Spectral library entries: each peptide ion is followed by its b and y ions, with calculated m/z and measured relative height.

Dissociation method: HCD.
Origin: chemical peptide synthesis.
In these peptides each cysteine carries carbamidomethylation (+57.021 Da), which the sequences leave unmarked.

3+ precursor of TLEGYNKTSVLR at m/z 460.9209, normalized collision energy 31
(175.119,136) <y1>
(215.139,282) <b2>
(288.203,46) <y2>
(352.227,24) <y6^2>
(387.271,58) <y3>
(409.248,71) <y7^2>
(474.303,250) <y4>
(490.780,74) <y8^2>
(519.291,474) <y9^2>
(575.351,373) <y5>
(583.812,1000) <y10^2>
(640.354,183) <y11^2>
(703.446,130) <y6>
(817.489,141) <y7>

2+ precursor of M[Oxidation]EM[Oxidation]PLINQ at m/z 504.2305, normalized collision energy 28
(147.076,627) <y1>
(261.119,348) <y2>
(277.085,389) <b2>
(424.121,1000) <b3>
(521.173,183) <b4>
(634.258,488) <b5>
(747.342,198) <b6>

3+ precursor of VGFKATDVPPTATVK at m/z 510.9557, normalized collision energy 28
(147.113,30) <y1>
(157.097,18) <b2>
(246.181,7) <y2>
(304.166,5) <b3>
(308.687,39) <y6^2>
(347.229,13) <y3>
(357.213,1000) <y7^2>
(360.190,56) <b7^2>
(406.747,7) <y8^2>
(409.724,13) <b8^2>
(418.266,12) <y4>
(432.261,18) <b4>
(458.250,12) <b9^2>
(503.298,18) <b5>
(519.314,34) <y5>
(550.303,4) <y11^2>
(604.345,22) <b6>
(614.351,10) <y12^2>
(616.366,540) <y6>
(687.885,11) <y13^2>
(713.419,484) <y7>
(716.396,45) <y14^2>
(719.372,443) <b7>
(812.488,7) <y8>
(818.441,446) <b8>
(915.493,2) <b9>
(927.515,3) <y9>
(1028.562,4) <y10>
(1099.599,6) <y11>

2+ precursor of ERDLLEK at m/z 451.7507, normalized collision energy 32
(147.113,736) <y1>
(276.155,206) <y2>
(286.151,85) <b2>
(387.229,82) <y6^2>
(389.239,41) <y3>
(401.178,231) <b3>
(502.324,29) <y4>
(514.262,463) <b4>
(627.346,1000) <b5>
(756.389,856) <b6>

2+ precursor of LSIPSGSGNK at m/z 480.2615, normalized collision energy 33
(147.113,79) <y1>
(201.123,443) <b2>
(261.156,25) <y2>
(318.177,28) <y3>
(323.661,310) <y7^2>
(380.203,43) <y8^2>
(405.209,20) <y4>
(462.231,96) <y5>
(549.263,135) <y6>
(646.315,1000) <y7>
(759.400,89) <y8>
(846.432,86) <y9>

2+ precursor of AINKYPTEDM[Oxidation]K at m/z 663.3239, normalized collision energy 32
(147.113,73) <y1>
(185.128,320) <b2>
(294.148,369) <y2>
(299.171,224) <b3>
(368.663,7) <y6^2>
(409.175,99) <y3>
(427.266,178) <b4>
(514.242,43) <y8^2>
(538.218,55) <y4>
(571.263,130) <y9^2>
(590.330,474) <b5>
(627.805,22) <y10^2>
(639.265,58) <y5>
(687.382,15) <b6>
(736.318,1000) <y6>
(788.430,11) <b7>
(899.382,501) <y7>
(917.473,22) <b8>
(1027.476,103) <y8>
(1032.500,70) <b9>
(1141.519,140) <y9>
(1179.535,11) <b10>

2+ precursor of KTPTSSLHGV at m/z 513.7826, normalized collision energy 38
(118.086,8) <y1>
(175.108,45) <y2>
(230.150,191) <b2>
(258.145,10) <b5^2>
(312.167,1000) <y3>
(399.211,334) <y8^2>
(425.251,69) <y4>
(426.732,22) <b8^2>
(449.735,14) <y9^2>
(455.243,20) <b9^2>
(512.283,94) <y5>
(599.315,284) <y6>
(700.362,340) <y7>
(715.398,57) <b7>
(797.415,846) <y8>
(898.463,106) <y9>

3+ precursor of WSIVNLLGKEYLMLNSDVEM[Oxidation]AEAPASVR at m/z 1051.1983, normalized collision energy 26
(175.119,117) <y1>
(265.158,7) <y5^2>
(274.119,79) <b2>
(274.187,55) <y2>
(361.219,95) <y3>
(387.203,82) <b3>
(432.257,26) <y4>
(474.234,25) <y9^2>
(486.271,70) <b4>
(529.309,1000) <y5>
(538.756,39) <y10^2>
(570.824,15) <b10^2>
(588.290,11) <y11^2>
(600.346,549) <y6>
(652.356,46) <b11^2>
(708.898,54) <b12^2>
(713.398,84) <b6>
(729.389,388) <y7>
(746.341,12) <y14^2>
(774.418,48) <b13^2>
(800.426,344) <y8>
(802.883,19) <y15^2>
(826.482,85) <b7>
(830.960,27) <b14^2>
(868.403,19) <y16^2>
(887.982,25) <b15^2>
(924.945,10) <y17^2>
(931.498,130) <b16^2>
(947.461,207) <y9>
(989.011,57) <b17^2>
(1011.599,17) <b9>
(1038.545,23) <b18^2>
(1076.504,283) <y10>
(1103.067,26) <b19^2>
(1135.046,11) <y20^2>
(1140.641,56) <b10>
(1163.556,77) <y21^2>
(1175.573,98) <y11>
(1176.584,65) <b20^2>
(1212.103,24) <b21^2>
(1220.098,37) <y22^2>
(1276.624,43) <b22^2>
(1276.640,43) <y23^2>
(1290.599,80) <y12>
(1303.704,91) <b11>
(1312.143,15) <b23^2>
(1333.662,50) <y24^2>
(1377.631,92) <y13>
(1383.196,16) <y25^2>
(1416.789,115) <b12>
(1491.674,96) <y14>
(1547.829,83) <b13>
(1604.758,27) <y15>
(1660.913,41) <b14>
(1735.799,15) <y16>

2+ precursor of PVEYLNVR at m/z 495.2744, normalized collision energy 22
(175.119,20) <y1>
(197.128,422) <b2>
(274.187,12) <y2>
(326.171,195) <b3>
(388.230,81) <y3>
(397.214,5) <y6^2>
(446.748,15) <y7^2>
(489.234,59) <b4>
(501.314,132) <y4>
(602.318,26) <b5>
(664.378,300) <y5>
(716.361,5) <b6>
(793.420,1000) <y6>
(815.430,7) <b7>
(892.489,214) <y7>

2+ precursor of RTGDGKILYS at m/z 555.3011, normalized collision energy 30
(106.050,22) <y1>
(258.156,23) <b2>
(269.113,1000) <y2>
(308.164,87) <b6^2>
(315.178,34) <b3>
(364.706,603) <b7^2>
(382.197,102) <y3>
(421.248,973) <b8^2>
(430.204,549) <b4>
(487.226,113) <b5>
(495.281,19) <y4>
(502.780,943) <b9^2>
(615.321,612) <b6>
(680.398,117) <y6>
(728.405,687) <b7>
(841.489,776) <b8>
(953.494,21) <y9>
(1004.552,14) <b9>

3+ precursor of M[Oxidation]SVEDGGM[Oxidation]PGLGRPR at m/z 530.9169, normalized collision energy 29
(175.119,16) <y1>
(235.075,301) <b2>
(272.172,32) <y2>
(334.143,228) <b3>
(376.730,113) <y7^2>
(450.248,20) <y8^2>
(463.186,22) <b4>
(478.758,40) <y9^2>
(507.269,459) <y10^2>
(564.783,548) <y11^2>
(578.213,9) <b5>
(629.304,1000) <y12^2>
(678.838,478) <y13^2>
(722.354,292) <y14^2>
(752.453,37) <y7>

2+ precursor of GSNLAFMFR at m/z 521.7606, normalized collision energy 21
(145.061,60) <b2>
(175.119,111) <y1>
(259.104,286) <b3>
(322.187,132) <y2>
(372.188,355) <b4>
(443.225,126) <b5>
(449.734,111) <y7^2>
(453.228,203) <y3>
(600.296,751) <y4>
(671.333,1000) <y5>
(784.417,114) <y6>
(898.460,125) <y7>